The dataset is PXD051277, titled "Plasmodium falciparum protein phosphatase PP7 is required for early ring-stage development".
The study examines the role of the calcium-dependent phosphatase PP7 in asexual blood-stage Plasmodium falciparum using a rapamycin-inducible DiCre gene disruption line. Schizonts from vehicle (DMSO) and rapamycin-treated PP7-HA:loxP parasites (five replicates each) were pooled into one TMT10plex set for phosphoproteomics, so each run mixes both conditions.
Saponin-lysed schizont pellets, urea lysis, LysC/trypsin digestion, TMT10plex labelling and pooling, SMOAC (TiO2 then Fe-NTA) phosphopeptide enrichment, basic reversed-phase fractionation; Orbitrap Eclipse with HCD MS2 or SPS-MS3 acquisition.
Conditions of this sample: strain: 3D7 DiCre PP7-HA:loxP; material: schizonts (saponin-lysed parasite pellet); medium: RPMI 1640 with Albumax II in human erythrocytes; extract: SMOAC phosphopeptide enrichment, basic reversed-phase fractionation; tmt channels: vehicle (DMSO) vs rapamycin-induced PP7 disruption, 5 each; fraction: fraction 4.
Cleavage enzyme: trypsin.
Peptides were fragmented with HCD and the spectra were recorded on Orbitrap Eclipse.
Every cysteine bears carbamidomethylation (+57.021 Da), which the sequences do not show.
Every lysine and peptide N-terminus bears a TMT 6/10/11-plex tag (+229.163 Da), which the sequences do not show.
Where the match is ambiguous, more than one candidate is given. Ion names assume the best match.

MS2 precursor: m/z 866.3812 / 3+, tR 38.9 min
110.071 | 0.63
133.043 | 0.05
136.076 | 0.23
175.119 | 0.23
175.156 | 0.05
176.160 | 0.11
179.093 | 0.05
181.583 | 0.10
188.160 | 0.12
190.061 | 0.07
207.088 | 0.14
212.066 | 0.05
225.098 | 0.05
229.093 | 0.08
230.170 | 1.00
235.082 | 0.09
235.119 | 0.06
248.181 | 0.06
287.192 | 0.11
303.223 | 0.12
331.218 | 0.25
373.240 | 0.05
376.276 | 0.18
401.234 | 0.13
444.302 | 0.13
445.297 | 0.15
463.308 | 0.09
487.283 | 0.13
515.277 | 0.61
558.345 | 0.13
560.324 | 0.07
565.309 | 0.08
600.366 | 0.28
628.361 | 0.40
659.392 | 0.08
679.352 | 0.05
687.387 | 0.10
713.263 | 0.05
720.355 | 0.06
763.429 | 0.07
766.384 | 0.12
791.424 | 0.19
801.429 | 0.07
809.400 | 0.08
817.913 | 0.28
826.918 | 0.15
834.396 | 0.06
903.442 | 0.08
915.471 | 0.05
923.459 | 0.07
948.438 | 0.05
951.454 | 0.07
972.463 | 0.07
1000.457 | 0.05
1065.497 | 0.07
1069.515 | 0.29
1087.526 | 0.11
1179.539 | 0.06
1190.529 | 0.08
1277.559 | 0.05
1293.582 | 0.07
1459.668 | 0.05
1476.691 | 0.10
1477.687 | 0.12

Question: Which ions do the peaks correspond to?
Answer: {"110.071": "immonium H", "133.043": "immonium C(cam)", "136.076": "immonium Y", "175.119": "y1", "207.088": "internal-HS-H2O", "225.098": "internal-HS", "229.093": "internal-NN", "230.170": "intact tag", "235.119": "internal-HP", "287.192": "b1", "373.240": "a2", "401.234": "b2", "487.283": "a3", "515.277": "b3", "565.309": "y4", "600.366": "a4", "628.361": "b4", "679.352": "y5", "763.429": "a5", "766.384": "y6", "791.424": "b5", "903.442": "y7", "923.459": "a6", "951.454": "b6", "972.463": "y8-H3PO4", "1065.497": "b7", "1069.515": "y9-H3PO4", "1179.539": "b8", "1293.582": "b9"}

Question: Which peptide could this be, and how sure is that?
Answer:
  GNNIYCNNNHPS(+79.97)HSNNYIR [very high]

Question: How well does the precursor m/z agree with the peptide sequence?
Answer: The theoretical m/z is 866.3816, which gives an error of -0.5 ppm.

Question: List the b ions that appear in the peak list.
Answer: b1, b2, b3, b4, b5, b6, b7, b8 and b9.